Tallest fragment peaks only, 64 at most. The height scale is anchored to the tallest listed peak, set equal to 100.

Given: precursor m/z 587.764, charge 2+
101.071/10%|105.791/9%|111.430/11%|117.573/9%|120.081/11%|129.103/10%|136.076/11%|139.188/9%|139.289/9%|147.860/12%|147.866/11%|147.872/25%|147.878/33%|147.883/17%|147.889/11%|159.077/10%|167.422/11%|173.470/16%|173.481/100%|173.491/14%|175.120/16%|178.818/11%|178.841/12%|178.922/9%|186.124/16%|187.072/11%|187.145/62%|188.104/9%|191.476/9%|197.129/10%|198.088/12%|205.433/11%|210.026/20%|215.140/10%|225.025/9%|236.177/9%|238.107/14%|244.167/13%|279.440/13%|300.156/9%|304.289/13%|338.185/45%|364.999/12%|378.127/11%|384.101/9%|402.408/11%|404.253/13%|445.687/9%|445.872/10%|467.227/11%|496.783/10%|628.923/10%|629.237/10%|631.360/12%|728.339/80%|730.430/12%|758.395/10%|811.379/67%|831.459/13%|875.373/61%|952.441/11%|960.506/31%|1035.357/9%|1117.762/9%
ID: DAIM[Oxidation]NFEYR
ID confidence: near certain, 99%
Alternatives: none close
Molecular formula: C51H75N13O17S
Share of listed intensity explained: 30%
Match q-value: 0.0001
Source protein: Heterodisulfide reductase, iron-sulfur-binding subunit, putative (DVU_0849, Q72DT0)
Position in protein: 456-464
Observed mass: 1173.513 Da
Stretches of unproven order: D1-A2, N5-F6
Ions assigned: [(120.08, "Imm-F"), (136.08, "Imm-Y"), (159.08, "a2"), (175.12, "y1"), (187.07, "b2"), (300.16, "b3"), (338.19, "y2"), (467.23, "y3"), (728.34, "y5"), (811.38, "y6-CH4SO"), (875.37, "y6")]

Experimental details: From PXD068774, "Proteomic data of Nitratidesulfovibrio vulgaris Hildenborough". The sample is from Nitratidesulfovibrio vulgaris str. Hildenborough. Experimental condition: strain: Hildenborough DSM 644; material: whole cell pellet; treatment: no sulfamethoxazole; dose: 0 µM; medium: hydrogen, acetate, sulfate; time: day 31, late stationary phase; extract: tryptic digest of crude extract. Proteins were subjected to digestion with trypsin. Mass spectrometer: Orbitrap Fusion. Fragmentation method: HCD.